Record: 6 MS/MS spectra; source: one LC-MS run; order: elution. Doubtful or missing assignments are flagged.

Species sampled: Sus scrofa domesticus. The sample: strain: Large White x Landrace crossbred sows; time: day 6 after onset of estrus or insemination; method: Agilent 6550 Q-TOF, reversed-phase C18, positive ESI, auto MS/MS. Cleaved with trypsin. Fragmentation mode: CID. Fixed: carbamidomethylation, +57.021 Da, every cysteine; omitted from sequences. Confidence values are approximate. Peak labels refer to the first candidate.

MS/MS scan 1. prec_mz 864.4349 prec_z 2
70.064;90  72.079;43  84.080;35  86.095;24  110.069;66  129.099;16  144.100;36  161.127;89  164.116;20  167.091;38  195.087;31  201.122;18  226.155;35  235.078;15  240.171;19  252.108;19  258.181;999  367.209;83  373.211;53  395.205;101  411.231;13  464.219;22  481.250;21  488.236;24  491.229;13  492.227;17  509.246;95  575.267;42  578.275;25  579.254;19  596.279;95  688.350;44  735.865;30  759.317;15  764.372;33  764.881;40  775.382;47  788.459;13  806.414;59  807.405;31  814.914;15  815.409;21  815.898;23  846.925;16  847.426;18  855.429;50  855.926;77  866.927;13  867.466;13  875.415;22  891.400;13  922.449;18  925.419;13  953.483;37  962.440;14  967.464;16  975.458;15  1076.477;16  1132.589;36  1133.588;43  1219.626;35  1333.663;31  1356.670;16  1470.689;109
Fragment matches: none made
Candidates, best first: no reliable match

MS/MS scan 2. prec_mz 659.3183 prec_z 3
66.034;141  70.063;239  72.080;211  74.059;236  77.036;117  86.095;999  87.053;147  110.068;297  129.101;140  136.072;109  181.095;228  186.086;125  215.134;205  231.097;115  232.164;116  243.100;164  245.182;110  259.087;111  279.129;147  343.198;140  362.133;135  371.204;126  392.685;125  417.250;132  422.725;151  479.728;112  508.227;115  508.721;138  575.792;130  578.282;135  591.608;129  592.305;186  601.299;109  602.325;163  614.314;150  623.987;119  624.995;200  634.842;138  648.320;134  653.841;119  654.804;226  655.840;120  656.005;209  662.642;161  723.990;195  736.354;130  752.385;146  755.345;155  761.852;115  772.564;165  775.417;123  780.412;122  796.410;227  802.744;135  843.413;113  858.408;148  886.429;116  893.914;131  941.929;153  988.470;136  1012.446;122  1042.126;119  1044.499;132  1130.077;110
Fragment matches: none made
Candidates, best first: no reliable match

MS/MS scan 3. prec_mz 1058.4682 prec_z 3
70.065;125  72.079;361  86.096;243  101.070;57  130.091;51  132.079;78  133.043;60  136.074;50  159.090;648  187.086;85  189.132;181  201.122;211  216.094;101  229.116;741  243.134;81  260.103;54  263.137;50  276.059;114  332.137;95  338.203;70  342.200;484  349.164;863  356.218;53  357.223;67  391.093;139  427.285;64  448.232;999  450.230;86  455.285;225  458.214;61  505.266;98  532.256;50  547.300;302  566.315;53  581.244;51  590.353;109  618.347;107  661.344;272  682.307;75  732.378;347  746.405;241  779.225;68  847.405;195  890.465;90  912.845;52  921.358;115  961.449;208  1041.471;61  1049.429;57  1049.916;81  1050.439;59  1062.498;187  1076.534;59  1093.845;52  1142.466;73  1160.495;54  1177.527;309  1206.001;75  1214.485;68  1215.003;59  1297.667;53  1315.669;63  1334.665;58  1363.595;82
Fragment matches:
mz,ion
189.132,y1
349.164,y2
448.232,y3
547.300,y4
661.344,y5
732.378,y6
847.405,y7
961.449,y8
1062.498,y9
1177.527,y10
1363.595,y11
682.307,y11^2
1049.429,y18^2
1142.466,y19^2
1214.485,y21^2
229.116,b2
342.200,b3
455.285,b4
618.347,b5
746.405,b6
890.465,b8
1076.534,b9
332.137,y2-NH3
1160.495,y10-NH3
1206.001,y21-NH3^2
1315.669,b12-H2O
201.122,a2
590.353,a5
243.134,internal EI
260.103,internal VC
338.203,internal EIL-H2O
356.218,internal EIL
391.093,internal CDD
72.079,immonium V
86.096,immonium L/I
101.070,immonium Q
133.043,immonium C(cam)
136.074,immonium Y
159.090,immonium W
Candidates, best first:
  VEILYQGSWGTVCDDSWDTNDANVVCR[+14.0157]: 0.90
Modified residues: methylation on R27
Precursor error: -1.2 ppm
Bond coverage: 18 of 26
Stretches of unproven order: V1-E2, G7-S8, G10-S16

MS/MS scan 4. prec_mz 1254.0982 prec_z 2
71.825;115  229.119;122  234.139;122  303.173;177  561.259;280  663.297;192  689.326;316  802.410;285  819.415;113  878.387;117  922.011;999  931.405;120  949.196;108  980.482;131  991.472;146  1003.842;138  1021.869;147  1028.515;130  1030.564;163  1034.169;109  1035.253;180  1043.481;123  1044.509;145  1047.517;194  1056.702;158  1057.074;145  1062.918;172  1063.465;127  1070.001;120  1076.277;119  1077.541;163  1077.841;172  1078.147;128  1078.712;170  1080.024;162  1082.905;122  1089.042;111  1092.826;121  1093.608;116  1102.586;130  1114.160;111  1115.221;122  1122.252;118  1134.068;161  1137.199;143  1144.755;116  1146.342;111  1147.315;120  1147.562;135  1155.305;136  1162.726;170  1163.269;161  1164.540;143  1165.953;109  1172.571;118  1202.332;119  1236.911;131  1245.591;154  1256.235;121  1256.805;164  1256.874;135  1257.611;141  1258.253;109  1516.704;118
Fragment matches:
mz,ion
303.173,y2
561.259,y4
689.326,y5
802.410,y6
1172.571,y9
1516.704,y12
663.297,b6
878.387,b8
991.472,b9
1245.591,p-NH3^2
Candidates, best first:
  DFSALESQLQDTQELLQEENR[+14.0157]: 0.25
  DFSALESQLQDTQELLQE[+14.0157]ENR: 0.10
  DFSALESQLQDTQELLQEE[+14.0157]NR: 0.10

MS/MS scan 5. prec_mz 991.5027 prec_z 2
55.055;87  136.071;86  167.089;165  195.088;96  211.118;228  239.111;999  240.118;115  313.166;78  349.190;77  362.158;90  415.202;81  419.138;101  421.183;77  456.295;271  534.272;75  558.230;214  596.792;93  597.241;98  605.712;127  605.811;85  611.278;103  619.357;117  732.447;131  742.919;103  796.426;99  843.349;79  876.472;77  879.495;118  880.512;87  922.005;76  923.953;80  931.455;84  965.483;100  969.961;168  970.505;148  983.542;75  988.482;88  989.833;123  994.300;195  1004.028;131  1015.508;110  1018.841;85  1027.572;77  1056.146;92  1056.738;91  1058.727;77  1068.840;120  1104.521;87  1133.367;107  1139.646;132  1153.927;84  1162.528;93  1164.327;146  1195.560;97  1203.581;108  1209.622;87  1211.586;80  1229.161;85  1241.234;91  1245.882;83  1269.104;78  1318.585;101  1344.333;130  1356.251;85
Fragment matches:
mz,ion
456.295,y4
619.357,y5
732.447,y6
879.495,y7
1139.646,y9
239.111,b2
558.230,b5
843.349,b8
597.241,b6-H2O
211.118,a2
Candidates, best first:
  THGFDGLDLFFLYPGLR[+14.0157]: 0.35

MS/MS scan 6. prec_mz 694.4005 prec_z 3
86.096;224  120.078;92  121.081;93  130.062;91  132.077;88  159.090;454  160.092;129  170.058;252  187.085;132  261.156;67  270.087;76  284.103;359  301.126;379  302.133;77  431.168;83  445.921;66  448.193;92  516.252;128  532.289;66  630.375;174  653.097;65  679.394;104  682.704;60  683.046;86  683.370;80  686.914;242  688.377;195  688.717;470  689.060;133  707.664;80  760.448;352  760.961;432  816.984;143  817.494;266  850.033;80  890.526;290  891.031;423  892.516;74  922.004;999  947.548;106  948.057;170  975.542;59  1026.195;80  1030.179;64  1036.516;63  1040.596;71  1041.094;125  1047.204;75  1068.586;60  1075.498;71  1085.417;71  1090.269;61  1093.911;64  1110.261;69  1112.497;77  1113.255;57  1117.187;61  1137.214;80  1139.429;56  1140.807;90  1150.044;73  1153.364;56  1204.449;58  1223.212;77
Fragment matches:
mz,ion
630.375,y10^2
686.914,y11^2
760.448,y12^2
816.984,y13^2
890.526,y14^2
947.548,y15^2
301.126,b2
448.193,b3
532.289,y4-NH3
284.103,b2-NH3
431.168,b3-NH3
688.377,p-NH3^3
86.096,immonium L/I
120.078,immonium F
159.090,immonium W
160.092,immonium W M+1
688.717,p-NH3^3 M+1
891.031,y14^2 M+1
948.057,y15^2 M+1
Candidates, best first:
  WNFLFLLEELLLAFRR at M+1: 0.90
Modified residues: none
Bond coverage: 6 of 15
Stretches of unproven order: L7-R16